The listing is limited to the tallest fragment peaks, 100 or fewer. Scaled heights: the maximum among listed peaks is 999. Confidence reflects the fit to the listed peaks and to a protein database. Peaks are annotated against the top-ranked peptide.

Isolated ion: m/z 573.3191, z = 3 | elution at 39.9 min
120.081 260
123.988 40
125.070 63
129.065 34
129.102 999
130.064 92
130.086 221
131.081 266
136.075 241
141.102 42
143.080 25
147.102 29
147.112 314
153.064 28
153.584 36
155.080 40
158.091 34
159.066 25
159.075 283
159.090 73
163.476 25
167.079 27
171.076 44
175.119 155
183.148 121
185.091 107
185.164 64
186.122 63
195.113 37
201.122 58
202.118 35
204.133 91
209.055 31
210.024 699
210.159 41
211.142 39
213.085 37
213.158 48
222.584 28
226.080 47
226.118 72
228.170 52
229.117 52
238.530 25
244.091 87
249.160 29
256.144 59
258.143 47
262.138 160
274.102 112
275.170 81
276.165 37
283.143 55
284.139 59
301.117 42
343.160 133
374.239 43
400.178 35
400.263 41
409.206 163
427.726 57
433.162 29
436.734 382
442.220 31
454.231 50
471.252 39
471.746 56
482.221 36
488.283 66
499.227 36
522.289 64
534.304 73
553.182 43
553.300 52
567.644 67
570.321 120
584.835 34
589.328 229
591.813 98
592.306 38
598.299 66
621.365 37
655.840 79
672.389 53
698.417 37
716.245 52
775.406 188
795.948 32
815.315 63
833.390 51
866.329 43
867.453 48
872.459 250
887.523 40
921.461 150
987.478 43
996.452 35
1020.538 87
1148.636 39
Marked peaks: immonium F = 120.081 | y1-18 = 129.102 | y1-17 = 130.086 | y1 = 147.112 | b2-18 = 210.159 | b2-17 = 211.142 | b2 = 228.170 | y2 = 262.138 | int VEN = 343.160 | int VGDQ = 400.178 | y3 = 409.206 | b4-17 = 454.231 | b4 = 471.252 | y4 = 522.289 | b5-17 = 553.300 | precursor-17^3+ = 567.644 | b5 = 570.321 | b6 = 698.417 | y8 = 921.461 | y9 = 1020.538 | y10 = 1148.636
Putative peptide: KVENVKVGDQVLFDK (confident)
Formula: C77H128N20O24
Precursor error: -3.2 ppm
Matched intensity: 33%
Protein match: Co-chaperonin GroES (groS, A0A0K2GAU8)
Residues: 58-72
Likely also present: SADPWTNVAGK (2+), giving b2 = 159.075 | y2 = 204.133 | b3 = 274.102 | y3 = 275.170 | y4 = 374.239 | y5 = 488.283 | y6 = 589.328 | y7 = 775.406 | y8 = 872.459 | y9 = 987.478

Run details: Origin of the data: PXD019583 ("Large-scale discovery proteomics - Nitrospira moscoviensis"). Taxon: Nitrospira moscoviensis. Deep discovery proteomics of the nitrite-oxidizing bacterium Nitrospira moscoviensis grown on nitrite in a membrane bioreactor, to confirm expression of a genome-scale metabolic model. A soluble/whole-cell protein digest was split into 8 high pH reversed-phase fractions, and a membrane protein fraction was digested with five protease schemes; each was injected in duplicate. Sample conditions: run type: fraction series; strain: M-1; genome: NZ_CP011801.1; material: cells; medium: NOB mineral salts medium with nitrite; setting: membrane bioreactor, steady state; extract: soluble protein fraction, high pH reversed-phase fractionated; fraction: high pH fraction 3. Digestion was done with trypsin. Measured on Q Exactive.